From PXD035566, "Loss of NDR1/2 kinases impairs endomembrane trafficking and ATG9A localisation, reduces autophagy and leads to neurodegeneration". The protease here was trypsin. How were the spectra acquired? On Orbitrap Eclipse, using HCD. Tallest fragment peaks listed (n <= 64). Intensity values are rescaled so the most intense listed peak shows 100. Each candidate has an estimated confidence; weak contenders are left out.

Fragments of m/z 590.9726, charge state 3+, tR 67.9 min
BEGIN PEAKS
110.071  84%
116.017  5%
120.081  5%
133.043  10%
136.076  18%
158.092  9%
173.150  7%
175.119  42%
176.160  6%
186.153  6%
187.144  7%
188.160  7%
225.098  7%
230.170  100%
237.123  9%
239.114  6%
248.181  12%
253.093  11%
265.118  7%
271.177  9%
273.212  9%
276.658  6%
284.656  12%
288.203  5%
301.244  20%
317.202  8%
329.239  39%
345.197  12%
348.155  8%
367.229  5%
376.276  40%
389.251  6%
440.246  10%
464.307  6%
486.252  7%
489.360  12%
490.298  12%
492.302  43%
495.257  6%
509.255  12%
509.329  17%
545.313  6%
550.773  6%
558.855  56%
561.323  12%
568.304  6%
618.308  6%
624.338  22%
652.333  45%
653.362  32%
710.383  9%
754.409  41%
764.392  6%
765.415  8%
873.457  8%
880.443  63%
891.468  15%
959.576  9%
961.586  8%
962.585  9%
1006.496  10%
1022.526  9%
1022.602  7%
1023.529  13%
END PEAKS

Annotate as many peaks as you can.
175.12 -> y(1) +R; 288.20 -> y(2) +I; 389.25 -> y(3) +T; 490.30 -> y(4) +T; 653.36 -> y(5) +Y; 754.41 -> y(6) +T; 891.47 -> y(7) +H; 1006.50 -> y(8) +D; 329.24 -> b(1) +(+229.16)-V; 492.30 -> b(2) +Y; 652.33 -> b(3) +C(+57.02); 765.42 -> b(4) +I; 880.44 -> b(5) +D; 509.26 -> b(6)^2+ +H; 158.09 -> y(1)-17; 271.18 -> y(2)-17; 873.46 -> y(7)-18; 550.77 -> b(7)-18^2+; 301.24 -> a(1); 464.31 -> a(2); 624.34 -> a(3); 225.10 -> DH-28 internal; 237.12 -> TY-28 internal; 239.11 -> HT internal; 253.09 -> DH internal; 265.12 -> TY internal; 110.07 -> imm(H); 133.04 -> imm(C(cam)); 136.08 -> imm(Y); 230.17 -> whole tag

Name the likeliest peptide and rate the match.
(+229.16)-VYC(+57.02)IDHTYTTIR [very strong, 99%]

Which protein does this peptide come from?
Rap guanine nucleotide exchange factor 4 (Rapgef4, Q9EQZ6), residues 674 to 685.

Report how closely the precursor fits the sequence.
With a calculated m/z of 590.9731, the error comes to -0.8 ppm.